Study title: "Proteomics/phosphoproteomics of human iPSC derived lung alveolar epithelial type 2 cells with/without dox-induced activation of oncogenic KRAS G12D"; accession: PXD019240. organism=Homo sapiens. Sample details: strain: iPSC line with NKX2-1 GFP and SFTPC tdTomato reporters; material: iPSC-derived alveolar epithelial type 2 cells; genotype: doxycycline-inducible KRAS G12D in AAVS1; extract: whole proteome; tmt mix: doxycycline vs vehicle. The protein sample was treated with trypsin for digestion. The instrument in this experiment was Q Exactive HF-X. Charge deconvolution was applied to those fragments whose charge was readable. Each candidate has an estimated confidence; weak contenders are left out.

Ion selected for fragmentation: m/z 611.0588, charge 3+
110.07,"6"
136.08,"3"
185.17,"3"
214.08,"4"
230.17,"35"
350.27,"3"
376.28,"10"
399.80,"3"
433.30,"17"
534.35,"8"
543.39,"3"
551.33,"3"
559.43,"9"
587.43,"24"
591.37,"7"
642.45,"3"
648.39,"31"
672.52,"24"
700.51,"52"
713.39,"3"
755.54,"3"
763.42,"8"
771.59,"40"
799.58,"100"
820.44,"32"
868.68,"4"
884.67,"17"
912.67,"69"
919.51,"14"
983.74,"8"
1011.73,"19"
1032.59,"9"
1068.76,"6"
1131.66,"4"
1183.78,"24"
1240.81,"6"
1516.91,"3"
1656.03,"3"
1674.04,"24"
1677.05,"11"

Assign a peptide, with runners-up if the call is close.
[+229.1629]-K[+229.1629]IVEEERLK[+229.1629]
Estimated confidence: very likely

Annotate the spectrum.
cleaved tag (230.17), y1 (376.28), a1 (559.43), b1 (587.43), a2 (672.52), b2 (700.51), a3 (771.59), b3 (799.58), y6 (1032.59), y7 (1131.66)

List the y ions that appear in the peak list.
y1, y6 and y7.

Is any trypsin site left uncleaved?
Yes, 2; the enzyme did not cut after K1 and R7.

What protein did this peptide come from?
Bromodomain adjacent to zinc finger domain protein 1A (BAZ1A, Q9NRL2), residues 354 to 362.